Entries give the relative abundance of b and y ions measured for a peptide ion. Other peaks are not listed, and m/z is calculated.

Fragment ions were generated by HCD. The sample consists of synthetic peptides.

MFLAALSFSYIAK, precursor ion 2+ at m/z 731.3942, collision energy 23
147.113 8 y1
218.150 16 y2
279.116 90 b2
331.234 5 y3
392.200 59 b3
463.237 32 b4
494.297 10 y4
500.279 4 y9(2+)
534.274 41 b5
581.329 12 y5
592.340 18 y11(2+)
647.359 27 b6
665.874 4 y12(2+)
728.398 36 y6
734.391 12 b7
815.430 100 y7
928.514 77 y8
968.491 3 b9
999.551 80 y9
1070.588 80 y10
1131.554 3 b10
1183.672 52 y11
1330.741 4 y12

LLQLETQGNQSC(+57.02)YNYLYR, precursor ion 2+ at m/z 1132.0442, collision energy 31
175.119 31 y1
227.175 34 b2
338.182 38 y2
355.234 100 b3
451.266 33 y3
468.318 14 b4
597.361 9 b5
614.330 25 y4
698.408 8 b6
728.373 28 y5
833.868 3 y13(2+)
891.436 26 y6
1051.467 24 y7
1138.499 50 y8
1266.557 25 y9
1380.600 24 y10
1437.622 84 y11
1565.680 28 y12
1666.728 43 y13
1795.770 26 y14
1908.854 14 y15

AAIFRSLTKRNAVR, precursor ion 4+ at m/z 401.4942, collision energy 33
143.081 7 b2
175.119 18 y1
274.187 1 y2
345.224 2 y3
372.235 2 y6(2+)
400.914 3 y10(3+)
422.759 3 y7(2+)
443.930 2 b12(3+)
449.937 43 y11(3+)
459.267 5 y4
479.301 1 y8(2+)
487.632 100 y12(3+)
511.311 79 y13(3+)
522.817 8 y9(2+)

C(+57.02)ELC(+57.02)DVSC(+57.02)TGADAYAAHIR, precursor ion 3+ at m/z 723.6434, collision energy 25
290.081 63 b2
401.222 5 y7(2+)
403.165 40 b3
458.735 7 y8(2+)
496.299 7 y4
522.765 6 y10(2+)
563.195 8 b4
567.336 26 y5
573.289 5 y11(2+)
653.304 27 y12(2+)
678.222 16 b5
696.820 71 y13(2+)
730.399 33 y6
746.354 27 y14(2+)
777.291 22 b6
801.437 21 y7
803.868 51 y15(2+)
883.883 100 y16(2+)
916.464 38 y8
940.425 89 y17(2+)
1044.522 25 y10
1145.570 15 y11

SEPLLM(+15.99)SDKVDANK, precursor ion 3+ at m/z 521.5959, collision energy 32
147.113 18 y1
217.082 51 b2
261.156 10 y2
273.648 1 y5(2+)
314.135 1 b3
332.193 19 y3
337.695 3 y6(2+)
438.725 3 y8(2+)
447.220 16 y4
512.242 15 y9(2+)
546.288 12 y5
568.784 52 y10(2+)
616.297 3 b11(2+)
625.326 33 y11(2+)
673.853 100 y12(2+)
789.410 3 y7
876.442 17 y8
1023.478 9 y9
1136.562 8 y10
1249.646 1 y11

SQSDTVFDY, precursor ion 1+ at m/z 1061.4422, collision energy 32
182.081 5 y1
216.098 100 b2
297.108 11 y2
303.130 25 b3
418.157 29 b4
444.177 6 y3
519.205 31 b5
618.273 9 b6

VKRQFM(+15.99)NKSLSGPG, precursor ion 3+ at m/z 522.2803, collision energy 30
173.092 93 y2
230.114 29 y3
317.146 4 y4
384.272 3 b3
517.262 5 y6
524.790 5 b8(2+)
568.306 9 b9(2+)
624.848 13 b10(2+)
645.357 6 y7
668.364 35 b11(2+)
669.335 18 y12(2+)
696.874 100 b12(2+)
733.383 9 y13(2+)
759.400 4 y8
920.477 3 b7